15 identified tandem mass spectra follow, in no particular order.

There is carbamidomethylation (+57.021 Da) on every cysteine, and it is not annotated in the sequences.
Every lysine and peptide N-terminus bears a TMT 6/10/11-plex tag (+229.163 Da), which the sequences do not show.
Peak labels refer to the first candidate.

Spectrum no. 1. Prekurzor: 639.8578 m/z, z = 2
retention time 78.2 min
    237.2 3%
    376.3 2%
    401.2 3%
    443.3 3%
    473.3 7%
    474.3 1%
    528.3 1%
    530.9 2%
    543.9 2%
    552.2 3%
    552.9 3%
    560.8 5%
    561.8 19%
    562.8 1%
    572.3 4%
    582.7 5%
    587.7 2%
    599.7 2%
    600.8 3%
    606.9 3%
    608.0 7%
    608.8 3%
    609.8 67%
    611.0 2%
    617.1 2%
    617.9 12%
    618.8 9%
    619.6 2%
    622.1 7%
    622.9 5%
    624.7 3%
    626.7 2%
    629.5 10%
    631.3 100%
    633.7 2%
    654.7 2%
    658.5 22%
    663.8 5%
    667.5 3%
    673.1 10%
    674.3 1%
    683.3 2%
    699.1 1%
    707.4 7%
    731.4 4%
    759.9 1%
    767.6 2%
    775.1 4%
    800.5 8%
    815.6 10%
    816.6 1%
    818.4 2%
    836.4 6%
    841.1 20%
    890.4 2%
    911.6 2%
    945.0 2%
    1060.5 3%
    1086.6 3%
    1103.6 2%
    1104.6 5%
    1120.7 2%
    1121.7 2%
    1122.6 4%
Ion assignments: y6 707.4, y7 +E 836.4, b2 +GR 443.3, b3 +E 572.3, b8 1104.6, b8-H2O 1086.6, p-H2O 2+ 631.3
Peptide candidates:
* GREFGNLTR (fairly confident)
Calculated monoisotopic mass: 1277.7043 Da
Source protein: Cytochrome b-c1 complex subunit 8 (Uqcrq, Q7TQ16)
Organism: Rattus norvegicus
Neutral mass: 1277.701 Da
Order not shown by the fragments: G1-R2, F4-T8

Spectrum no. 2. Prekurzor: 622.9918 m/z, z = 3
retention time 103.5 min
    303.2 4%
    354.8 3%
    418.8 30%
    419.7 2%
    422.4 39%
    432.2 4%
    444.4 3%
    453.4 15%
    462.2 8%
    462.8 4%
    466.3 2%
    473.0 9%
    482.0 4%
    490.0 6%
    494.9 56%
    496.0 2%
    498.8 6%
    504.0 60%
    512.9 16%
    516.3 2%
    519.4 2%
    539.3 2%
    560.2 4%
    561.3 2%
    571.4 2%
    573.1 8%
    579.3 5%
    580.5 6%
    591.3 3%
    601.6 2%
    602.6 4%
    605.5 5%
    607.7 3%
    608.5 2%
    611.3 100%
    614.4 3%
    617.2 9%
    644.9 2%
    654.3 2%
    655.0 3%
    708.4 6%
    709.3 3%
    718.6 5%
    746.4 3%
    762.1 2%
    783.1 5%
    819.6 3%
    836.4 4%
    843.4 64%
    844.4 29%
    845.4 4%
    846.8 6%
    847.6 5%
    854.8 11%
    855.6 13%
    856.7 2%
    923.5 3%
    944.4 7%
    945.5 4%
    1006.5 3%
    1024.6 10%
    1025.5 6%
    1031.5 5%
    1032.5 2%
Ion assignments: y2 +QR 303.2, y3 +E 432.2, y4 +Q 560.2, y5 +W 746.4, y6 +P 843.4, y6 2+ 422.4, y7 +T 944.4, y7 2+ 473.0, y8 +S 1031.5, y8 2+ 516.3, b2 +HV 466.3, b3 +L 579.3, b4 +E 708.4, b5 +Q 836.4, b5 2+ 418.8, b6 +S 923.5, b7 +T 1024.6, b7 2+ 512.9, b6-H2O 2+ 453.4, b7-H2O 2+ 504.0, p-H2O 3+ 617.2, b4 isotope 709.3, y6 isotope 844.4, y7 isotope 945.5, b7 isotope 1025.5, y8 isotope 1032.5
Peptide candidates:
* HVLEQSTPWQEQR (confident)
Calculated monoisotopic mass: 1865.9587 Da
Source protein: Gasdermin domain containing 1 (Predicted), isoform CRA_a (Gsdmd, A6HS22)
Organism: Rattus norvegicus
Neutral mass: 1865.954 Da
Order not shown by the fragments: H1-V2, Q12-R13

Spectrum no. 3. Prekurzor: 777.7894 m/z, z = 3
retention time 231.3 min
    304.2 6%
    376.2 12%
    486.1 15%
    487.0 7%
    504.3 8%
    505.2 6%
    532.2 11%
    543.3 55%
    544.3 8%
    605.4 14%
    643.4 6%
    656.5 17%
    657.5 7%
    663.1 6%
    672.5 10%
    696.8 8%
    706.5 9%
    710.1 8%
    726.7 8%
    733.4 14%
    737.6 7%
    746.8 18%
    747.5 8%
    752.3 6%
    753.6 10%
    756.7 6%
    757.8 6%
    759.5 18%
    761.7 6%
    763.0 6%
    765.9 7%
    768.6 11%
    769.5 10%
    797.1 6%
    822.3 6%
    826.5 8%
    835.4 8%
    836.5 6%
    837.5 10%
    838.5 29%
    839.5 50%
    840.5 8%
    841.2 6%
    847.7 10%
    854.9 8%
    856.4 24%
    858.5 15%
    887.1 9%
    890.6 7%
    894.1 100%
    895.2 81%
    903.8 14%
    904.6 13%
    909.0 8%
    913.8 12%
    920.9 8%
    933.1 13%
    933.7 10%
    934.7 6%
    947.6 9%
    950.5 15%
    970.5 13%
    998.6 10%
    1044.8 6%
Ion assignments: y5 543.3, y6 +I 656.5, y7 +L 769.5, y8 +G 826.5, y10 +GS 970.5, y16 2+ 746.8, b6 839.5, b13 2+ 710.1, b14 2+ +S 753.6, b16 2+ +GL 838.5, b12-H2O 2+ 672.5, y5 isotope 544.3, y6 isotope 657.5, b6 isotope 840.5
Peptide candidates:
* IGNLVLPPGASLGSGLIPEAAR (fairly confident)
Calculated monoisotopic mass: 2330.3525 Da
Source protein: FGGY carbohydrate kinase domain-containing protein (Fggy, F1LSP9)
Organism: Rattus norvegicus
Neutral mass: 2330.346 Da
Order not shown by the fragments: I1-L6, P7-L12, P18-R22

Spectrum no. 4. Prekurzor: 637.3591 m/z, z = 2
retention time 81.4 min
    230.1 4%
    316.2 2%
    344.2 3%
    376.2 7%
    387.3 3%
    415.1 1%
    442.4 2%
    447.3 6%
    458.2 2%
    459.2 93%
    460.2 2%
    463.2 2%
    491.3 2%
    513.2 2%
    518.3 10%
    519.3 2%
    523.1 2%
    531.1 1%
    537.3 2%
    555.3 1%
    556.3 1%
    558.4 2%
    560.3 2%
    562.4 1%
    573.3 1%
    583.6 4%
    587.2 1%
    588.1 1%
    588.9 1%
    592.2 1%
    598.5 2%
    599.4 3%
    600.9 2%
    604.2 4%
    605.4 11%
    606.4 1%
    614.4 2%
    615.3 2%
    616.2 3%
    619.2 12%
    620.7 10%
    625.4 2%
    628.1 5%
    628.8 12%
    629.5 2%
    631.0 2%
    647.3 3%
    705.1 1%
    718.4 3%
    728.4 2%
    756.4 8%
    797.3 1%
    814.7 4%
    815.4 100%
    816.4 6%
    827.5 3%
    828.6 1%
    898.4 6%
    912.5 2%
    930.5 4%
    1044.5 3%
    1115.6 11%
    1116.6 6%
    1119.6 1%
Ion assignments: y1 +K 376.2, y2 +A 447.3, y3 +A 518.3, y4 +E 647.3, y5 +A 718.4, y6 +P 815.4, y7 +D 930.5, b1 +N 344.2, b2 +D 459.2, b5 +PAE 756.4, b6 +A 827.5, b7 +A 898.4, a5 728.4, b2 isotope 460.2, y3 isotope 519.3, y6 isotope 816.4, b6 isotope 828.6
Peptide candidates:
* NDPAEAAK (confident)
Calculated monoisotopic mass: 1272.7080 Da
Source protein: Major vault protein (Mvp, Q62667)
Organism: Rattus norvegicus
Neutral mass: 1272.704 Da
Order not shown by the fragments: none

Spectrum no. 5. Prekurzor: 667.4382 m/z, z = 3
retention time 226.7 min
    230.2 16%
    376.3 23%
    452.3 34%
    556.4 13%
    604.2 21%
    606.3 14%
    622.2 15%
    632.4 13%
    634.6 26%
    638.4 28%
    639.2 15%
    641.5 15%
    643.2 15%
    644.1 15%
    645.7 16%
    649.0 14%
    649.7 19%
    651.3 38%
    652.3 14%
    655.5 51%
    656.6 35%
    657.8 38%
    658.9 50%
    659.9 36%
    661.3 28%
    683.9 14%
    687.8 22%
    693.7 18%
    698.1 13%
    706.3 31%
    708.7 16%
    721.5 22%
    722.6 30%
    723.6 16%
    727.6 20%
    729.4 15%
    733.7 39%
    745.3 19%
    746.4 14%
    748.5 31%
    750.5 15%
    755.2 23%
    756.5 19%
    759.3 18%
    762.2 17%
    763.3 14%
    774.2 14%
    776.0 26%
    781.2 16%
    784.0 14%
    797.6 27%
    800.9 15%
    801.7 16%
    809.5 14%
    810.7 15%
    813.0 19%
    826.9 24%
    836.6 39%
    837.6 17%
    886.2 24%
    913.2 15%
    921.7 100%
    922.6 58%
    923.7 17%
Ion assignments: y1 +K 376.3, y2 +K 733.7, y4 2+ +AV 452.3, y11 2+ 836.6, b3 +VNL 556.4, b5 +LS 756.5, b10 2+ 634.6, b11 2+ +K 813.0
Peptide candidates:
* VNLLSVLEAVKK (fairly confident)
Calculated monoisotopic mass: 1999.3014 Da
Neutral mass: 1999.293 Da
Order not shown by the fragments: N2-L3, L4-S5, V6-E8, A9-V10

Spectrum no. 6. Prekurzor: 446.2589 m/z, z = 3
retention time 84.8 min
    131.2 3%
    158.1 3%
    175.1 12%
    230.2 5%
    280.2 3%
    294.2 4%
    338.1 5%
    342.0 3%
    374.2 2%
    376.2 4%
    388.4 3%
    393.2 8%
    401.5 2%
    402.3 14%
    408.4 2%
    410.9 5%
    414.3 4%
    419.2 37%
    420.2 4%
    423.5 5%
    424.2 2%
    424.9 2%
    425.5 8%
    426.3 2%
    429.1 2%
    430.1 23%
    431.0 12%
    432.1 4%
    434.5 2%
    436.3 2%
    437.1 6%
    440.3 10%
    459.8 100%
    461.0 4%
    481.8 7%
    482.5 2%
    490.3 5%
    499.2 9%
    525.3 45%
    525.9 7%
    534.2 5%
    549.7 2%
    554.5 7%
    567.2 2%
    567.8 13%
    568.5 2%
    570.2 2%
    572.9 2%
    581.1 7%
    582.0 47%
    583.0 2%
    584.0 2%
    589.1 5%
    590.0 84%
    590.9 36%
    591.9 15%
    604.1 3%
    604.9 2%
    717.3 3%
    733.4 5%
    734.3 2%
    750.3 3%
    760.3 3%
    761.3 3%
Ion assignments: y1 +R 175.1, y3 +ML 419.2, y4 +D 534.2, y6 +SE 750.3, b4 2+ 459.8, b5 2+ +M 525.3, b6 2+ +L 582.0, b3-H2O 2+ 393.2, b3 2+ or y3-NH3 402.3, p-H2O 3+ 440.3, y3 isotope 420.2
Peptide candidates:
* KSEDMLR (confident)
Calculated monoisotopic mass: 1335.7586 Da
Source protein: SEC14-like lipid binding 4 (Sec14l4, D3ZUU8)
Organism: Rattus norvegicus
Neutral mass: 1335.755 Da
Order not shown by the fragments: S2-E3

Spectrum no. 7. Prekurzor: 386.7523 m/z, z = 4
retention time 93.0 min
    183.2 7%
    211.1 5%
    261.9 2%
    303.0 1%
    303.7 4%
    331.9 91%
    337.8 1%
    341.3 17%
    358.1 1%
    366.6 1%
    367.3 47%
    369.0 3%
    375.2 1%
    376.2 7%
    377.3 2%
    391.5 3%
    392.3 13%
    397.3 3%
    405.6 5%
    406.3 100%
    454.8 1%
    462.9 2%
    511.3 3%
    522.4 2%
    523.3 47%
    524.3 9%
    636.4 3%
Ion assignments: y1 +K 376.2, y2 +F 523.3, y3 +L 636.4, y4 2+ +P 367.3, b3 2+ +KSH 406.3, b5 2+ +PL 511.3, b5 3+ 341.3, y1 isotope 377.3, y2 isotope 524.3
Peptide candidates:
* KSHPLFK (confident)
Calculated monoisotopic mass: 1542.9855 Da
Neutral mass: 1542.980 Da
Order not shown by the fragments: K1-H3

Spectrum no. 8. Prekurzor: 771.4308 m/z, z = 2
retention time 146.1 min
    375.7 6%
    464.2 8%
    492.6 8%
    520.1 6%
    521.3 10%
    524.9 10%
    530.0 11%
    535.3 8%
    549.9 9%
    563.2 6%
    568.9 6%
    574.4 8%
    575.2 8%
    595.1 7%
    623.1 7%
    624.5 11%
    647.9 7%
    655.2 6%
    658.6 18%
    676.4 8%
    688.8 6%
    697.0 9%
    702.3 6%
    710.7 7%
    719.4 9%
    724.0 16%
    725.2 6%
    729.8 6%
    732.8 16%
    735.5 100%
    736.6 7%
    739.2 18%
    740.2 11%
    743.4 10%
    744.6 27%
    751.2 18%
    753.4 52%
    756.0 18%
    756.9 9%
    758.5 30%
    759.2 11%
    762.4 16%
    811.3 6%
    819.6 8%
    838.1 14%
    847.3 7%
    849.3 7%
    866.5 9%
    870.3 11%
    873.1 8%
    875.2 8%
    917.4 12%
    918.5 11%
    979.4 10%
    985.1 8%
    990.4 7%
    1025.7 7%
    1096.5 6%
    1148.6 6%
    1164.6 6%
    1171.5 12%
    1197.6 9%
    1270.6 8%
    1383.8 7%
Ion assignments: y6 624.5, y8 +QN 866.5, y9 +L 979.4, y11 +FA 1197.6, b3 +DFA 563.2, b4 +L 676.4, b9 1171.5, b10 +V 1270.6, y8-NH3 849.3, a2 464.2, a3 535.3, p-H2O 2+ 762.4
Peptide candidates:
* DFALQNPGVVPR (fairly confident)
Calculated monoisotopic mass: 1540.8565 Da
Source protein: Insulin-like growth factor-binding protein complex acid labile subunit (Igfals, P35859)
Organism: Rattus norvegicus
Neutral mass: 1540.847 Da
Order not shown by the fragments: F2-A3, Q5-N6, P7-V9, P11-R12

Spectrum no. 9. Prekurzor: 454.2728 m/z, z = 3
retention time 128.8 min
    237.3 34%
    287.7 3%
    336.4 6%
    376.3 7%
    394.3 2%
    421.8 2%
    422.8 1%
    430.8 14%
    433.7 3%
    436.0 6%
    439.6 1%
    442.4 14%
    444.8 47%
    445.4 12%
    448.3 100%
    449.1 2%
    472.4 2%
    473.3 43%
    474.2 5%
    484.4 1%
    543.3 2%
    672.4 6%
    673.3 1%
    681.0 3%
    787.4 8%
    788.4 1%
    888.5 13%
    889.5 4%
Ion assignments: y1 +K 376.3, y2 +P 473.3, y2 2+ 237.3, y3 2+ +T 287.7, b3 +LSL 543.3, b4 +E 672.4, b5 +D 787.4, b5 2+ 394.3, b6 +T 888.5, b6 2+ 444.8, y4-H2O 2+ 336.4, p-H2O 3+ 448.3, y2 isotope 474.2, b4 isotope 673.3, b5 isotope 788.4, b6 isotope 889.5
Peptide candidates:
* LSLEDTPK (confident)
Calculated monoisotopic mass: 1359.8015 Da
Source protein: Apolipoprotein B-100 (Apob, Q7TMA5)
Organism: Rattus norvegicus
Neutral mass: 1359.797 Da
Order not shown by the fragments: L1-L3

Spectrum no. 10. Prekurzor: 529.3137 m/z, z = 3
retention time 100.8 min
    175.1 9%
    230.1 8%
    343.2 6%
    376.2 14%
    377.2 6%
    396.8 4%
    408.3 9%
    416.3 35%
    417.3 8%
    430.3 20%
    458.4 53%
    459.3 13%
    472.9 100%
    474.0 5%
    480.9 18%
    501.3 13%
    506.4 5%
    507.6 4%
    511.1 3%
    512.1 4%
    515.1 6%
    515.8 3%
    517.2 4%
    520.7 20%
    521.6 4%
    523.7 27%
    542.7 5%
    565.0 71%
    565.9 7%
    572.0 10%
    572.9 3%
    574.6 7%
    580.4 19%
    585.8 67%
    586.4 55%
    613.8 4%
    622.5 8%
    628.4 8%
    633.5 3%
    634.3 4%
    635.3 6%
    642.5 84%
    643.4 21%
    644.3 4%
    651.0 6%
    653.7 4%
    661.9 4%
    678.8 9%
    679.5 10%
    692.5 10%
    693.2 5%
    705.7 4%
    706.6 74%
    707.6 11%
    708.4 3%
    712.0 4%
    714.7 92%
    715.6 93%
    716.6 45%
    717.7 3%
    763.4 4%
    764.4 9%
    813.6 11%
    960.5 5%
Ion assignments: y1 +R 175.1, y3 +IQ 416.3, y7 2+ 565.0, y8 2+ +D 622.5, b1 +L 343.2, b2 +D 458.4, b3 2+ +K 408.3, b4 2+ +E 472.9, b6 2+ +PE 585.8, b8 2+ +IQ 706.6, a2 430.3, y5 or b7 2+ 642.5, p-H2O 3+ 523.7, y3 isotope 417.3, b2 isotope 459.3
Peptide candidates:
* LDKEPEIQR (confident)
Calculated monoisotopic mass: 1584.9241 Da
Source protein: Peroxisomal acyl-coenzyme A oxidase 2 (Acox2, P97562)
Organism: Rattus norvegicus
Neutral mass: 1584.919 Da
Order not shown by the fragments: P5-E6, I7-Q8

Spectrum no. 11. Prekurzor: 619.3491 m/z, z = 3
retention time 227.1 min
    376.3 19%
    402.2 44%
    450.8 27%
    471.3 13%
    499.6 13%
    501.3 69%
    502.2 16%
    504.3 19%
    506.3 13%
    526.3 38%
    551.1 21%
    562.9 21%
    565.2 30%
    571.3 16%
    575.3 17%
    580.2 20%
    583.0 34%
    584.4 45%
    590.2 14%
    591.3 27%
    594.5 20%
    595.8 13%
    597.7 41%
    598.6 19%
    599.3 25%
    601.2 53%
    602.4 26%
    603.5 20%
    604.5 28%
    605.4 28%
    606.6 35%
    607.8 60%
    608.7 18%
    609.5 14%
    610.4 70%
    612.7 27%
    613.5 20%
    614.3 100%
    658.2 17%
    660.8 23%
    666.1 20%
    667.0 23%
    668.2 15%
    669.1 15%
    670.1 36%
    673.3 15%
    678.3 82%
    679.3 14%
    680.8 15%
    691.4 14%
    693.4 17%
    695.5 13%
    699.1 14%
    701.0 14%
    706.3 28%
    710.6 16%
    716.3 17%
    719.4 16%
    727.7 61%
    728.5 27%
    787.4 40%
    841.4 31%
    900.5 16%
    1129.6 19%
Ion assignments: y3 +NLR 402.2, y4 +V 501.3, y5 +L 614.3, b3 +NLN 571.3, b5 +SE 787.4, b6 +I 900.5, b8 +DN 1129.6, b8 2+ 565.2, b10 2+ +IL 678.3, b11 2+ +V 727.7, b13 2+ or y7 841.4, y4 isotope 502.2
Peptide candidates:
* NLNSEIDNILVNLR (confident)
Calculated monoisotopic mass: 1855.0366 Da
Source protein: Trifunctional enzyme subunit alpha, mitochondrial (Hadha, Q64428)
Organism: Rattus norvegicus
Neutral mass: 1855.025 Da
Order not shown by the fragments: N1-N3, S4-E5, D7-N8, N12-R14

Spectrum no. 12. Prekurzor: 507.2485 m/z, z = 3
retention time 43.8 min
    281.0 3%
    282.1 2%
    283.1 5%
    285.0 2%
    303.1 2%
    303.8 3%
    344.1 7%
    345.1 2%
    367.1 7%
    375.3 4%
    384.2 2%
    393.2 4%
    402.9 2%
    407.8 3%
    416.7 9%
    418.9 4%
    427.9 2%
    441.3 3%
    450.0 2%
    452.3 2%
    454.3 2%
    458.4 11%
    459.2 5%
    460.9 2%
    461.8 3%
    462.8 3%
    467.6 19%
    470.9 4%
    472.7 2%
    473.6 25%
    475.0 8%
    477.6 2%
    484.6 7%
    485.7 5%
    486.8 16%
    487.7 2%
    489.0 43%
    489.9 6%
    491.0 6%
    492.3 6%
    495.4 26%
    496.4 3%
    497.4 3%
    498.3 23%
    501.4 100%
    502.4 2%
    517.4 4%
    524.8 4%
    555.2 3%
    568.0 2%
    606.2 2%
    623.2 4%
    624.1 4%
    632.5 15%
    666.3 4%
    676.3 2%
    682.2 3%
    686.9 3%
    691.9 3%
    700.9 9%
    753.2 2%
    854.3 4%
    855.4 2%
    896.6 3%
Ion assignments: y6 753.2, y7 +T 854.3, b1 +N 344.1, b2 +P 441.3, b4 +PQ 666.3, b7 2+ +TEH 517.4, b9 2+ +TE 632.5, b10 2+ +H 700.9, b10 3+ 467.6, p-H2O 3+ 501.4, y7 isotope 855.4
Peptide candidates:
* NPPQTEHTEHT (confident)
Calculated monoisotopic mass: 1518.7266 Da
Neutral mass: 1518.724 Da
Order not shown by the fragments: P3-Q4, E6-H7, T8-E9

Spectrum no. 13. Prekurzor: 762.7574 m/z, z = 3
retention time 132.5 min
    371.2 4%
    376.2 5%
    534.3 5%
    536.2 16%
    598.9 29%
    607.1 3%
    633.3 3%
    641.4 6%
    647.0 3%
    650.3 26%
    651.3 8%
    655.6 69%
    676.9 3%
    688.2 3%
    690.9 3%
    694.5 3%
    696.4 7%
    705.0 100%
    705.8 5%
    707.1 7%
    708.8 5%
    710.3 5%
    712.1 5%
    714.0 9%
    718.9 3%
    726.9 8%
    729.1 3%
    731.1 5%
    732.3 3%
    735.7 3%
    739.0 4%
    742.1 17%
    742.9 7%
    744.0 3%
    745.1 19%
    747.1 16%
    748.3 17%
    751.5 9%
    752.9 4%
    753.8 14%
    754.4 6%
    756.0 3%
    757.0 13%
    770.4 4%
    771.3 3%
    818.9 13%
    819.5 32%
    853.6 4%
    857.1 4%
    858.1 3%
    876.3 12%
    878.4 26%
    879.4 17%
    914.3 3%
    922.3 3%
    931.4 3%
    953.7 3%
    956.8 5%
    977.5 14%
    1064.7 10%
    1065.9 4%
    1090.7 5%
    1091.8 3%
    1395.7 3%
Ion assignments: y1 +K 376.2, y2 +C 536.2, y3 +N 650.3, y5 +LD 878.4, y6 +V 977.5, y7 +L 1090.7, b8 2+ 534.3, b9 2+ +E 598.9, b10 2+ +L 655.6, b11 2+ +V 705.0, b13 2+ +LD 818.9, b14 2+ +N 876.3, y3-NH3 633.3, y4-NH3 748.3, b5-H2O 751.5, p-H2O 3+ 757.0, y3 isotope 651.3, y5 isotope 879.4, y7 isotope 1091.8
Peptide candidates:
* NRTPAAVQELVLDNCK (fairly confident)
Calculated monoisotopic mass: 2285.2567 Da
Source protein: Acidic leucine-rich nuclear phosphoprotein 32 family member B (Anp32b, Q9EST6)
Organism: Rattus norvegicus
Neutral mass: 2285.250 Da
Order not shown by the fragments: N1-Q8, L12-D13

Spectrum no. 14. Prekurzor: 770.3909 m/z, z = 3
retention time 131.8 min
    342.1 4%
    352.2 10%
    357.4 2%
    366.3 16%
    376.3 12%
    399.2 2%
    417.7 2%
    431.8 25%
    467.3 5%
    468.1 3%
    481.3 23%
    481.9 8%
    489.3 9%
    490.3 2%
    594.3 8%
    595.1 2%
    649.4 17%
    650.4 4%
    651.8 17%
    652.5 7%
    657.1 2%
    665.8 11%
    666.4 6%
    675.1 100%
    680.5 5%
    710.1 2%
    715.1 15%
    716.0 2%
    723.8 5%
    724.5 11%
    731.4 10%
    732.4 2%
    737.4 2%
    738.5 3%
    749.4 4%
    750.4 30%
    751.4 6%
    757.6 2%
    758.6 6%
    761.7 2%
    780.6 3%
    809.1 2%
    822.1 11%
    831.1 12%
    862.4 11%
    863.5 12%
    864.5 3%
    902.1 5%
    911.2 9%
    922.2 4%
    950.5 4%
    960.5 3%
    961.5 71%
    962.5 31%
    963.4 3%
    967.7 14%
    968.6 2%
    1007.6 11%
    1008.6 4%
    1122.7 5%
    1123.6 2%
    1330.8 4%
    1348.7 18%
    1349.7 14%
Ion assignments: y1 +K 376.3, y2 +L 489.3, y3 +C 649.4, y4 +T 750.4, y5 +L 863.5, y6 +S 950.5, y7 +G 1007.6, y8 +D 1122.7, y10 +PE 1348.7, y10 2+ 675.1, y11 2+ +V 724.5, b4 731.4, b4 2+ 366.3, b5 +M 862.4, b5 2+ 431.8, b6 +V 961.5, b6 2+ 481.3, b9 2+ +PED 651.8, b10 2+ +G 680.5, b11 2+ +S 723.8, b12 2+ +L 780.6, b13 2+ +T 831.1, b14 2+ +C 911.2, b15 2+ +L 967.7, y10-H2O 2+ 665.8, b11-H2O 2+ 715.1, b13-H2O 2+ 822.1, y3 isotope 650.4, y4 isotope 751.4, y5 isotope 864.5, b6 isotope 962.5, y7 isotope 1008.6, y8 isotope 1123.6, y10 isotope 1349.7
Peptide candidates:
* YNSHMVPEDGSLTCLK (confident)
Calculated monoisotopic mass: 2308.1597 Da
Neutral mass: 2308.151 Da
Order not shown by the fragments: Y1-H4, P7-E8

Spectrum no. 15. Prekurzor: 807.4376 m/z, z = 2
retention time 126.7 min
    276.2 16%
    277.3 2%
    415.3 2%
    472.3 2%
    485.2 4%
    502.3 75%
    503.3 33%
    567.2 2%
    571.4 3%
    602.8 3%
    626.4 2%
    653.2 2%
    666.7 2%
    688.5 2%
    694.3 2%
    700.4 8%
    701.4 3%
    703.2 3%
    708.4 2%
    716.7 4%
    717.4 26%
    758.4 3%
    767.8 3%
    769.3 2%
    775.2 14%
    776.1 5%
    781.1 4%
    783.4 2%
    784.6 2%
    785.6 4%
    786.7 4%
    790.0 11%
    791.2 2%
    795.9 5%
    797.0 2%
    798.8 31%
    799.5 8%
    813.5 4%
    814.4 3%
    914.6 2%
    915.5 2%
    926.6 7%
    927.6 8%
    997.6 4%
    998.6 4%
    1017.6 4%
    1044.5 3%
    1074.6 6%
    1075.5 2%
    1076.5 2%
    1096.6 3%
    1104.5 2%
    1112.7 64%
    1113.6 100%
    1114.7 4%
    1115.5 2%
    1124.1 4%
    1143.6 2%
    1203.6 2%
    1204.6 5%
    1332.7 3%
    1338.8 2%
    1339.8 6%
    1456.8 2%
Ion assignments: y2 +TR 276.2, y4 +PE 502.3, y6 +AD 688.5, b2 +NQ 472.3, b3 +V 571.4, b4 +E 700.4, b5 +L 813.5, b6 +I 926.6, b7 +A 997.6, b8 +D 1112.7, b10 +PE 1338.8, y4-NH3 485.2, y7-H2O 783.4, a5 785.6, p-H2O 2+ 798.8, y4 isotope 503.3, b4 isotope 701.4
Peptide candidates:
* NQVELIADPETR (confident)
Calculated monoisotopic mass: 1612.8623 Da
Source protein: Polynucleotide kinase 3'-phosphatase (Pnkp, A0A0G2JUH4)
Organism: Rattus norvegicus
Neutral mass: 1612.861 Da
Order not shown by the fragments: N1-Q2, P9-E10, T11-R12

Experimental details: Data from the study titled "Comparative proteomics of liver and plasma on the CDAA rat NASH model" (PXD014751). Taxonomy: Rattus norvegicus. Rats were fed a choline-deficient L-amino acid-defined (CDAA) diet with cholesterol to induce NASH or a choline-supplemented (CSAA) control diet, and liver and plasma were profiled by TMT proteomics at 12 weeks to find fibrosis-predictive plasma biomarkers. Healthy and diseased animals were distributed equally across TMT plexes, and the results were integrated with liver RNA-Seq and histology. Experimental condition: strain: Han Wistar (RjHan:WI); time: 12 weeks on diet; diet: CDAA and CSAA animals mixed in one TMT plex. Enzymatic digestion was performed using trypsin. Precursors were fragmented using CID; instrument: Orbitrap Fusion Lumos. MS2 resolution: low (0.5 m/z tolerance).